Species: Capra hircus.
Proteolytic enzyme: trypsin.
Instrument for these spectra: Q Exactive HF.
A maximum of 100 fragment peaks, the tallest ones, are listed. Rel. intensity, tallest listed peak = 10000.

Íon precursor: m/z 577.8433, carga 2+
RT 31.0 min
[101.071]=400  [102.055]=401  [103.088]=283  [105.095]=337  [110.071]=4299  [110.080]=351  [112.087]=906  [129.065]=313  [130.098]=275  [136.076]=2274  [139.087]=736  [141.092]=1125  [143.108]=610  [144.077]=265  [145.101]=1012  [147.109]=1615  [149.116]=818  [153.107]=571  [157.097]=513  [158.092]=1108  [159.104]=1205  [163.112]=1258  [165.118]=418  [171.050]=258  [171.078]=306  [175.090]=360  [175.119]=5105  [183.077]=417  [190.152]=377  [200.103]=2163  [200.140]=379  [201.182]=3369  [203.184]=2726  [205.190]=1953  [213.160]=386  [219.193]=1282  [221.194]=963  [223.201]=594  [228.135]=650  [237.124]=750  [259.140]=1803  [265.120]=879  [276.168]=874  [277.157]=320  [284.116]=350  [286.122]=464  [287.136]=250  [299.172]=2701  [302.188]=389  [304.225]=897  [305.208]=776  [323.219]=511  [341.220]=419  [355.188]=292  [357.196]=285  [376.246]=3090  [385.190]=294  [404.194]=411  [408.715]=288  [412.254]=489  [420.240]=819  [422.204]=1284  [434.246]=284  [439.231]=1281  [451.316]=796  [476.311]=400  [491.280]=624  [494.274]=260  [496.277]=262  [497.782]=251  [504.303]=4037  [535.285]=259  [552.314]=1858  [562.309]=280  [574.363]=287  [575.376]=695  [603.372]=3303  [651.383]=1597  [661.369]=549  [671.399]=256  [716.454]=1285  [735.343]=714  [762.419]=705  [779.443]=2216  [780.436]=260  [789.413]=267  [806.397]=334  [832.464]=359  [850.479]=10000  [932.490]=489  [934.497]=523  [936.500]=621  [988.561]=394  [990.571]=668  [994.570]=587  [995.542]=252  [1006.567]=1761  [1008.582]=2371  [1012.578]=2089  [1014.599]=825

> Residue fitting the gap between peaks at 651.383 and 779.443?
The difference is 128.060, which corresponds to glutamine (Q), residue mass 128.059.

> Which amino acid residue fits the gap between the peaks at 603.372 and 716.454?
It works out to 113.082, which fits leucine or isoleucine (L/I) (residue mass 113.084).

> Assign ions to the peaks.
101.071 = imm(Q) | 112.087 = imm(R-NH3) | 136.076 = imm(Y) | 158.092 = y1-NH3 | 175.119 = y1 | 259.140 = y2-NH3 | 276.168 = y2 | 341.220 = QVI internal | 376.246 = b1 | 422.204 = y3-NH3 | 439.231 = y3 | 476.311 = a2 | 504.303 = b2 | 535.285 = y4-NH3 | 552.314 = y4 | 575.376 = a3 | 603.372 = b3 | 651.383 = y5 | 716.454 = b4 | 762.419 = y6-NH3 | 779.443 = y6

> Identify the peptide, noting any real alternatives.
(itraq8)-AQVIYTR (99%)

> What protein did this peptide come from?
40S ribosomal protein S25 (A0A452EVP6), residues 116 to 122; the same sequence is also encoded elsewhere (other genes: 8).

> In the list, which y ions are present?
y1, y2, y3, y4, y5 and y6.

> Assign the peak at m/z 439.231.
The identity of the m/z 439.231 peak is y3: the last 3 residues (YTR), charge 1+.